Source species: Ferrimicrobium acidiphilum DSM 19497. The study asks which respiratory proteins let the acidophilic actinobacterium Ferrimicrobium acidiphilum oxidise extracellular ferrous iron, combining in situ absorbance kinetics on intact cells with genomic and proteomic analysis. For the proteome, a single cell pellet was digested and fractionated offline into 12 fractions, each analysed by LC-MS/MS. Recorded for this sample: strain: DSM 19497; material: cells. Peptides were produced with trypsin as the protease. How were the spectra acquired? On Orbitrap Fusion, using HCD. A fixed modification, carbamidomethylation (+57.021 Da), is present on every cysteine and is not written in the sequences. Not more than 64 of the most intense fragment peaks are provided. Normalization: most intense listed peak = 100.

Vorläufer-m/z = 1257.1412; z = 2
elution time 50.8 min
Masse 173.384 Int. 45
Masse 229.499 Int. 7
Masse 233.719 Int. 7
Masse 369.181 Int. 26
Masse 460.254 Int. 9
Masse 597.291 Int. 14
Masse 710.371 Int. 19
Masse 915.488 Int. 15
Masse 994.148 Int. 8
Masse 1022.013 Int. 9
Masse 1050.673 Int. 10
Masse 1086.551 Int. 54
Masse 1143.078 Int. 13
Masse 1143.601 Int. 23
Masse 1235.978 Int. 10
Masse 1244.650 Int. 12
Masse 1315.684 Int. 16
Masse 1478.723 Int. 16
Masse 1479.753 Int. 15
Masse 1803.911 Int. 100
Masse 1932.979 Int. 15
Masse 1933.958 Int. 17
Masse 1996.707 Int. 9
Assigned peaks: y4 = 460.254; y8 = 915.488; y11 = 1244.650; y12 = 1315.684; y13 = 1478.723; y16 = 1803.911; y17 = 1932.979; y20^2 = 1086.551; y21^2 = 1143.078; b7 = 710.371
Rank 1: IDLPAAEPDLYASEIENVLGIDR
Reliability: 90%
Formula: C111H177N27O39 | Mass error: -0.7 ppm | Intensity explained: 58% | Backbone bonds with an ion: 9 of 22 | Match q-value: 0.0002 | Protein match: Elongation factor 4 (lepA, A0A0D8FUR6) | Protein's organism: Ferrimicrobium acidiphilum | Measured neutral mass: 2512.268 Da